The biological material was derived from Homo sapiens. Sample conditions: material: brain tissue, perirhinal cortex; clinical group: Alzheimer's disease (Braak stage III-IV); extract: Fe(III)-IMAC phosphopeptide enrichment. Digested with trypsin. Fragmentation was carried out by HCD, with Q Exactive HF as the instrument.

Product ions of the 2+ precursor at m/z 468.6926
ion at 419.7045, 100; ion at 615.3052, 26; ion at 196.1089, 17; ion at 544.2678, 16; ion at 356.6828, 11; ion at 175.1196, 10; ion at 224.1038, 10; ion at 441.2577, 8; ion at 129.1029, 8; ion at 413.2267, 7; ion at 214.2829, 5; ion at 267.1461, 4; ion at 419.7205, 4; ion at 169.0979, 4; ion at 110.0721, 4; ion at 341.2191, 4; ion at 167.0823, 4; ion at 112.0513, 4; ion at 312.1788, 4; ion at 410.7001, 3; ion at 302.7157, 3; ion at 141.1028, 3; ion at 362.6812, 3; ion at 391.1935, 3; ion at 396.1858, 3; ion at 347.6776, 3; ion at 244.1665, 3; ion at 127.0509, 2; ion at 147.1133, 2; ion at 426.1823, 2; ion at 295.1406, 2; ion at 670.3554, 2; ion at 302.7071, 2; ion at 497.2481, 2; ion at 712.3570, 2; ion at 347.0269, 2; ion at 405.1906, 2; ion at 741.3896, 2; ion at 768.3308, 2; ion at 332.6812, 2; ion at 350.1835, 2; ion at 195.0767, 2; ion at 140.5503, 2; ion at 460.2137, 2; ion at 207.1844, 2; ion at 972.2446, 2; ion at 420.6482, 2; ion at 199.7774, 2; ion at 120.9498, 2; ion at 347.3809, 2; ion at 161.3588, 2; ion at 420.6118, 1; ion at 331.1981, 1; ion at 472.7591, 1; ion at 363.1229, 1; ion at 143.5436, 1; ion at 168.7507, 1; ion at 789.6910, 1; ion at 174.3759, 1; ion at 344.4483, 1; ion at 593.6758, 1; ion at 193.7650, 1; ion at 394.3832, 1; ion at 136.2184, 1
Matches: {"GS[+79.9663]PAMTHR": "99%"}
PTMs: phosphorylation on S2; Formula: C34H58N13O14PS; Precursor error: +2.3 ppm; Matched intensity: 63%; Backbone bonds with an ion: 6 of 7; Protein: Electrogenic sodium bicarbonate cotransporter 1 (SLC4A4, Q9Y6R1); Protein positions: 244-251; Neutral mass: 935.371 Da; Peptide ends: one end was not made by the enzyme; Stretches of unproven order: G1-S2
Peak labels:
110.0721,immonium H
127.0509,b2-H3PO4
141.1028,PA-CO internal
169.0979,PA internal
175.1196,y1
224.1038,b3-H3PO4
295.1406,b4-H3PO4
312.1788,y2
347.6776,y6-H2O 2+
356.6828,y6 2+
391.1935,y7-H3PO4 2+
413.2267,y3
419.7045,prec-H3PO4 2+
426.1823,b5-H3PO4
544.2678,y4
615.3052,y5
712.3570,y6